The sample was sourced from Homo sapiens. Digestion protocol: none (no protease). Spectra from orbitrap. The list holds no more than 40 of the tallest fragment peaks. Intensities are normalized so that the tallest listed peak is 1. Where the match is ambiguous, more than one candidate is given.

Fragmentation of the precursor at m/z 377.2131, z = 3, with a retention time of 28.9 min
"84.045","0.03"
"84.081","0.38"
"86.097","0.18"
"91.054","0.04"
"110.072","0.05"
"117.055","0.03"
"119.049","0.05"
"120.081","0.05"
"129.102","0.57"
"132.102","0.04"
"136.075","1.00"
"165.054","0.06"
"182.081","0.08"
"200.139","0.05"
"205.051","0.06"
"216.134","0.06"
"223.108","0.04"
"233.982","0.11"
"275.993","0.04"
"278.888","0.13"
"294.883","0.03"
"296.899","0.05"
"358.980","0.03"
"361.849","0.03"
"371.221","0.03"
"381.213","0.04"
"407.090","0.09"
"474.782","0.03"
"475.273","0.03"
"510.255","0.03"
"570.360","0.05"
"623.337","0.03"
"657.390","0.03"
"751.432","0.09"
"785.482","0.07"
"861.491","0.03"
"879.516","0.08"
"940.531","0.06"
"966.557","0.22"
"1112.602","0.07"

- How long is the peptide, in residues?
  Residue count: 9.

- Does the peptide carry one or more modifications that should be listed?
  No modification to report.

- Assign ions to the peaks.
  - y1, 182.081
- y3, 381.213
- y4, 510.255
- y5, 623.337
- y6, 751.432
- y8, 966.557
- b8(2+), 474.782
- y8-NH3(2+), 475.273
- a2, 223.108
- internal AK, 200.139
- internal SK, 216.134
- immonium E-H2O, 84.045
- immonium K-NH3, 84.081
- immonium L/I, 86.097
- immonium Y, 136.075

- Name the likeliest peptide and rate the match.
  {"YSKKLEAKY": "99%"}

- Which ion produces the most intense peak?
  m/z 136.075 = immonium Y; the immonium ion of tyrosine.